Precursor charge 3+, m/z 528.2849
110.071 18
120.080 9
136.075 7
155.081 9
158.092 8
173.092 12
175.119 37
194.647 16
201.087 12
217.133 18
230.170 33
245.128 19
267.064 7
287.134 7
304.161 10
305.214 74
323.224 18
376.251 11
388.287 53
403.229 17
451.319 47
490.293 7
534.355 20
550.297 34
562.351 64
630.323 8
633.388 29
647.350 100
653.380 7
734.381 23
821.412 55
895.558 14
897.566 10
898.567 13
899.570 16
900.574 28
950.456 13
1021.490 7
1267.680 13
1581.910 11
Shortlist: {"(tmtpro)-KEAESSPFVER": "tentative", "K(tmtpro)EAESSPFVER": "tentative"}
The peaks do not settle the modification site.
Observed mass: 1581.833 Da
Fragment ions (best match):
  175.119 y1+
  304.161 y2+
  403.229 y3+
  550.297 y4+
  647.350 y5+
  734.381 y6+
  821.412 y7+
  950.456 y8+
  1021.490 y9+
  562.351 b2+
  633.388 b3+
  158.092 y1-NH3+
  287.134 y2-NH3+
  630.323 y5-NH3+
  534.355 a2+
  173.092 EA-CO internal
  201.087 EA internal
  217.133 PF-CO internal
  245.128 PF internal
  120.080 imm. F
  305.214 whole tag

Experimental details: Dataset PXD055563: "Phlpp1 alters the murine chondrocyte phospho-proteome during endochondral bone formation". Material from Mus musculus was analysed. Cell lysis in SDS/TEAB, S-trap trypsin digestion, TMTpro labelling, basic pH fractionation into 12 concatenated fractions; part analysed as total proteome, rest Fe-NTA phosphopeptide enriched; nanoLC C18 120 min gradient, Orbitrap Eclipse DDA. Sample details: material: chondrocytes; extract: total protein (unenriched); fraction: 12. The protein sample was treated with trypsin for digestion.